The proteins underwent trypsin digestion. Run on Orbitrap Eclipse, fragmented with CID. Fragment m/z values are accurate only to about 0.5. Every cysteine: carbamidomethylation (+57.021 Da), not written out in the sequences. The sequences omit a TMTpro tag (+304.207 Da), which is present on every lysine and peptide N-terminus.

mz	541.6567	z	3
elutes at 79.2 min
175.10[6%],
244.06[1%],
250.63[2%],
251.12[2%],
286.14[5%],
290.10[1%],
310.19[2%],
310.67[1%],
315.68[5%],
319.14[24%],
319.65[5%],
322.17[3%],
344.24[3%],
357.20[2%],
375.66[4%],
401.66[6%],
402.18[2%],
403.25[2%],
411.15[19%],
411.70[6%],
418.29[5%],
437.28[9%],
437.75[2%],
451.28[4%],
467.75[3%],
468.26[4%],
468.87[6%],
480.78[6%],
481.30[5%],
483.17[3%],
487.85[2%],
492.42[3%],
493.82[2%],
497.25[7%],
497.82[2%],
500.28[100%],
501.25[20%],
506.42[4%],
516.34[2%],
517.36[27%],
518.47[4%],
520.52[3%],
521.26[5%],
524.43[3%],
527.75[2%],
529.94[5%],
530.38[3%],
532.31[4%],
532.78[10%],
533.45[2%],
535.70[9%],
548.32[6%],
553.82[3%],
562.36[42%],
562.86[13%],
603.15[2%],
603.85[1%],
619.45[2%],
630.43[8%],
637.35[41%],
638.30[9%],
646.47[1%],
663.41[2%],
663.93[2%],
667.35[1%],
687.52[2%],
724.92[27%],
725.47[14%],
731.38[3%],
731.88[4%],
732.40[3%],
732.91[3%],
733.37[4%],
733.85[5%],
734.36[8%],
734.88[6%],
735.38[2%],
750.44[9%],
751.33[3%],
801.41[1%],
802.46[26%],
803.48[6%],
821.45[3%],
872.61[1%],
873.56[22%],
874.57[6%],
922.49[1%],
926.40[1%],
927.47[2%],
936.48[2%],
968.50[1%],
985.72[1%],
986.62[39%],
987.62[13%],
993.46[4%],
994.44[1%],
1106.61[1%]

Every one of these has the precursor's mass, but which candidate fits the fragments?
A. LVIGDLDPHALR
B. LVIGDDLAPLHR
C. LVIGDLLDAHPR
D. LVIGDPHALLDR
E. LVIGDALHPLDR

Choice E, LVIGDALHPLDR. For the b and y ions, the match counts are 16 for A, 16 for B, 16 for C, 21 for D and 28 for E.

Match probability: 99%
Peak assignments:
mz,ion
175.10,y1+
319.14,y5++
403.25,y3+
411.15,y7++
418.29,b1+
437.28,b6++
468.87,y8++
493.82,b7++
497.25,y9++
500.28,y4+
501.25,y4+ isotope
517.36,b2+
518.47,b2+ isotope
535.70,precursor-H2O+++
562.36,b8++
630.43,b3+
637.35,y5+
638.30,y5+ isotope
687.52,b4+
724.92,b11++
750.44,y6+
751.33,y6+ isotope
802.46,b5+
821.45,y7+
873.56,b6+
874.57,b6+ isotope
936.48,y8+
986.62,b7+
987.62,b7+ isotope
993.46,y9+
994.44,y9+ isotope
1106.61,y10+